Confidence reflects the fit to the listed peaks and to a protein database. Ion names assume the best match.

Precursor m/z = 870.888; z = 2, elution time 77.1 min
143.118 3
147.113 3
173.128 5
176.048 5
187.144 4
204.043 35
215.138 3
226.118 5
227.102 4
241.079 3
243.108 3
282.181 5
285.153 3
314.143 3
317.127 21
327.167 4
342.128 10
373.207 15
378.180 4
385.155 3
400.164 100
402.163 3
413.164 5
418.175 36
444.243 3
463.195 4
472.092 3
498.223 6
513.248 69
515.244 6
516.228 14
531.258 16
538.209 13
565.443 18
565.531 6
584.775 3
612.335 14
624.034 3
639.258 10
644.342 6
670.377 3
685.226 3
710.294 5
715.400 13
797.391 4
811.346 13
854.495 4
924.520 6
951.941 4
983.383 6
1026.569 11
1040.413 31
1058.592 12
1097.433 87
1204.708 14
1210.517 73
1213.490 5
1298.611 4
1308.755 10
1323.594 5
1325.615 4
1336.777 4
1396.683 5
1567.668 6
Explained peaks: y1 (147.11) | a1 (176.05) | int. IT-CO (187.14) | b1 (204.04) | int. IT (215.14) | int. IGGG (285.15) | b2 (317.13) | y3 (378.18) | b3-H2O (400.16) | b3 (418.18) | b4-H2O (513.25) | b4 (531.26) | y4 (538.21) | y5 (639.26) | b5 (644.34) | y6 (710.29) | b8-H2O (797.39) | y7 (811.35) | y9 (983.38) | y10 (1040.41) | y11 (1097.43) | y12 (1210.52) | y13 (1323.59)
Peptide: [Carbamyl]-C[Carbamidomethyl]ITIIGGGDTATC[Carbamidomethyl]C[Carbamidomethyl]AK (99%)
PTMs: carbamylation on the N-terminus, carbamidomethylation on C1, carbamidomethylation on C13 and carbamidomethylation on C14; Calculated monoisotopic mass: 1739.7641 Da; Bond coverage: 13 of 15; Protein: Phosphoglycerate kinase 1 (PGK1, P00558); Neutral mass: 1739.761 Da; Residues the ladder does not order: G8-D9, C14-A15

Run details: The sample analysed here came from Homo sapiens. Sample details: strain: NB4; material: cells; medium: RPMI-1640; method: label-free nanoLC-MS/MS, Q Exactive, Top10 HCD. Spectra were acquired by HCD fragmentation.